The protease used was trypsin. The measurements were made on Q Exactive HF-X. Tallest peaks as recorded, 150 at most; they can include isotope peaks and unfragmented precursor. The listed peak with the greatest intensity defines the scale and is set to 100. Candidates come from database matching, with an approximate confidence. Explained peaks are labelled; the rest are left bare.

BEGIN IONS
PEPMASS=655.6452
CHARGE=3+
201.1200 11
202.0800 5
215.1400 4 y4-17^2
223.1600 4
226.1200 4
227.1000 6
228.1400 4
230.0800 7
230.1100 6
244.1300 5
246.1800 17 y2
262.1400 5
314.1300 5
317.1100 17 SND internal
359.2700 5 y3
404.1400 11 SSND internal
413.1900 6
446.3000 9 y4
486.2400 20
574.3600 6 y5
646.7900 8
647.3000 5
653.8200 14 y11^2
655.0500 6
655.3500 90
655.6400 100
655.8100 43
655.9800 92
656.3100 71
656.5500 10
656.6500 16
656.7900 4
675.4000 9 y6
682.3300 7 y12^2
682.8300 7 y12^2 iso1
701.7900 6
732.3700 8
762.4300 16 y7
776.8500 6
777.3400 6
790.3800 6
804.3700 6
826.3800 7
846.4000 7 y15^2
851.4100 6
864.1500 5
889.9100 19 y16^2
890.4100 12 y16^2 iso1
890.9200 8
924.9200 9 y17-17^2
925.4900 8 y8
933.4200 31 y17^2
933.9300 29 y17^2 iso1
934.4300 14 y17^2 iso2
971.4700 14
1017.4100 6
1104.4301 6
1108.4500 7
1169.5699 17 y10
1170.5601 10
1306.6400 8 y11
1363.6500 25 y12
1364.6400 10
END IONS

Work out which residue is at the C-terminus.
Lysine, i.e. K.

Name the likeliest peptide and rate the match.
VSSNDVGHDEYSTQSLVK
Confidence: near certain
Competing matches: -